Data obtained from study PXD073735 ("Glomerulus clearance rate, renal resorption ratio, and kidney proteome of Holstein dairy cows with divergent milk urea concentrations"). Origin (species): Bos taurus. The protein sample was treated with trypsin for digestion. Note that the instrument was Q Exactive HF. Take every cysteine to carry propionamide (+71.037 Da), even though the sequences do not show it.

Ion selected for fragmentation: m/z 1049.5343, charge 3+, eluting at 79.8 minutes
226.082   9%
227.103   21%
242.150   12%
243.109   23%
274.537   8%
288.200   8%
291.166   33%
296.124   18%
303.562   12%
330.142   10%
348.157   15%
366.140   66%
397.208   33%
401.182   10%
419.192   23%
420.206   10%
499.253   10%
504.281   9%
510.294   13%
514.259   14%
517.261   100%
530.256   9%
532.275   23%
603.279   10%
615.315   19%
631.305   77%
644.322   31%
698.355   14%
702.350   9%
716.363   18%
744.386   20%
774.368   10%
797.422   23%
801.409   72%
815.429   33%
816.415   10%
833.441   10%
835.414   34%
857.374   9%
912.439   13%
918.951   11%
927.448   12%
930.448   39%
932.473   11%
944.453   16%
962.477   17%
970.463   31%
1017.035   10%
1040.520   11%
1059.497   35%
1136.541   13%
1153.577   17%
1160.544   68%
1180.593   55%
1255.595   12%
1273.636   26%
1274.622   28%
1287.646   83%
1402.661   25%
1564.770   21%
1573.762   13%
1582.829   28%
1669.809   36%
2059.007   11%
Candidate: DEASGLHFLPLPESAPVVPTDEQVQETLK 60%
Measured neutral mass: 3145.581 Da
Peak assignments: 1287.646 y11 | 1180.593 b11 | 644.322 y11++ | 970.463 b9 | 1582.829 y14 | 1564.770 b15 | 857.374 b8
Probably co-isolated: EAFALTTVETGIQNPGLELTEEGINPEGSK, charge 3, m/z 1048.86; its peaks: 291.166 y3 | 348.157 b3 | 419.192 b4 | 420.206 y4 | 517.261 y5 | 532.275 b5 | 631.305 y6 | 744.386 y7 | 801.409 y8 | 833.441 b8 | 930.448 y9 | 962.477 b9 | 1059.497 y10 | 1160.544 y11 | 1402.661 y13